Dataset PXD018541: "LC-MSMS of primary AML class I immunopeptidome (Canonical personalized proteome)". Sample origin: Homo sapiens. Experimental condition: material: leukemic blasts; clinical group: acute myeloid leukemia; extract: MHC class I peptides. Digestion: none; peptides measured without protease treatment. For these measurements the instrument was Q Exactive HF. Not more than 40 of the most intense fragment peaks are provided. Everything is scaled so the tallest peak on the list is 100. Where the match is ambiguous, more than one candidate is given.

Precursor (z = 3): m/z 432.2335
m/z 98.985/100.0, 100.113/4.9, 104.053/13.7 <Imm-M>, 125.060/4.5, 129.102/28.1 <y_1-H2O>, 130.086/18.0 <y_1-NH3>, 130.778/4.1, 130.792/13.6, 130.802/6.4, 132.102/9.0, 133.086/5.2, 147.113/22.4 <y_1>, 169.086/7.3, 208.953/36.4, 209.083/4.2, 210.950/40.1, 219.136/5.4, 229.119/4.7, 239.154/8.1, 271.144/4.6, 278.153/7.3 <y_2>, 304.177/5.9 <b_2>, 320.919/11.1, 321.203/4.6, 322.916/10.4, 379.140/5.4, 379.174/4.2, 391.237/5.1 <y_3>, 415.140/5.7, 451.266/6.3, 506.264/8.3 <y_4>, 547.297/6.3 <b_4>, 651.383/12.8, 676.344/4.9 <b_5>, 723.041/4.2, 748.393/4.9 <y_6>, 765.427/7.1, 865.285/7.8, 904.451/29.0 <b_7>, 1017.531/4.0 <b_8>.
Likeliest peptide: RFKDELDIMK (0.99)
Mods: none
Molecular formula: C57H95N15O17S
Calculated mass: 1293.6751 Da
Precursor error: +2.7 ppm
Cleavages seen: 7 of 9
Protein match: Trafficking protein particle complex subunit 6B (TRAPPC6B, Q86SZ2)
Location: 57-66
Protein's organism: Homo sapiens
Observed mass: 1293.679 Da
Order taken from the database: R1-F2, K3-D4